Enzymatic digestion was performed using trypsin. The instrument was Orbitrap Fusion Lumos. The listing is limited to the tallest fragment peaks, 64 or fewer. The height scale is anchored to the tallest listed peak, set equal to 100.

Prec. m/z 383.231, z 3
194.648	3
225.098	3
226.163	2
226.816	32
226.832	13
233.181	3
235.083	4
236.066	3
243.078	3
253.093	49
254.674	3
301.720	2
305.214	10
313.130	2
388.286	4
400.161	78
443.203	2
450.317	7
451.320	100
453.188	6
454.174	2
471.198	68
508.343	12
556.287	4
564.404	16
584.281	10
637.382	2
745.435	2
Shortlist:
* DHFAILK[TMTpro], 98%
PTMs: a TMTpro tag on K7 | Chemical formula: C48[13C]7H87N11[15N]2O13 | Calculated mass: 1146.6722 Da | Explained intensity: 79% | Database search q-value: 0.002
Fragment ions: 451.320 = y1 | 400.161 = b3 | 471.198 = b4 | 253.093 = b2 | 564.404 = y2 | 305.214 = intact tag | 584.281 = b5 | 453.188 = b4-H2O | 556.287 = a5 | 235.083 = b2-H2O | 225.098 = a2 | 443.203 = a4 | 226.163 = y1++